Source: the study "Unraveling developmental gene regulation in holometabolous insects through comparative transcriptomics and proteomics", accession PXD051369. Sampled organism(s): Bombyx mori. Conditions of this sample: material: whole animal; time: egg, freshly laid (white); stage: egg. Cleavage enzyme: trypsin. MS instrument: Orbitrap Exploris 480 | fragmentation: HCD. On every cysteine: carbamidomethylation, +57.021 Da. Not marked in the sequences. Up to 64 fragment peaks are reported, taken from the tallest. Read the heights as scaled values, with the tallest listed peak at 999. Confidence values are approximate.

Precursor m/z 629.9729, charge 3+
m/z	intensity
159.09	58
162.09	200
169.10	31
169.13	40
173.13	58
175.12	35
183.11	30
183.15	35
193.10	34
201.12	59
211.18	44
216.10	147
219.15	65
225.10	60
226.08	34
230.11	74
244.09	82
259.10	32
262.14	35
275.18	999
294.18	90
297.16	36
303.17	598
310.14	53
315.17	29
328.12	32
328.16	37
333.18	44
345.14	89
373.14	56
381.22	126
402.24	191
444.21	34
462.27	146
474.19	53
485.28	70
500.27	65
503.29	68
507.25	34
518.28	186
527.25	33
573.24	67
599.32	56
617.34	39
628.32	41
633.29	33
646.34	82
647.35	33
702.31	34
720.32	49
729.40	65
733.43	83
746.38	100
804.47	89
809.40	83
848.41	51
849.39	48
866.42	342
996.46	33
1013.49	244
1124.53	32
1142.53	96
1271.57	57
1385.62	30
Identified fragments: 294.18 (y2+); 381.22 (y3+); 518.28 (y4+); 646.34 (y5+); 809.40 (y6+); 866.42 (y7+); 1013.49 (y8+); 507.25 (y8++); 1142.53 (y9+); 1271.57 (y10+); 1385.62 (y11+); 303.17 (b2+); 402.24 (b3+); 503.29 (b4+); 617.34 (b5+); 746.38 (b6+); 500.27 (y4-H2O+); 628.32 (y5-H2O+); 848.41 (y7-H2O+); 849.39 (y7-NH3+); 996.46 (y8-NH3+); 1124.53 (y9-H2O+); 485.28 (b4-H2O+); 599.32 (b5-H2O+); 162.09 (a1+); 275.18 (a2+); 173.13 (int. VT-CO); 183.11 (int. VT-H2O); 201.12 (int. VT); 216.10 (int. TN); 225.10 (int. HS); 226.08 (int. NE-H2O); 244.09 (int. NE); 297.16 (int. VTN-H2O); 315.17 (int. VTN); 345.14 (int. TNE); 373.14 (int. NEE); 444.21 (int. VTNE); 474.19 (int. TNEE)
Putative peptide: [Delta:H(2)C(2)]-YLVTNEEFGYQHSFK
Confidence: strong, 90%
Modifications: an acetaldehyde adduct on the N-terminus
Calculated monoisotopic mass: 1886.8839 Da
Order taken from the database: Y1-L2, F14-K15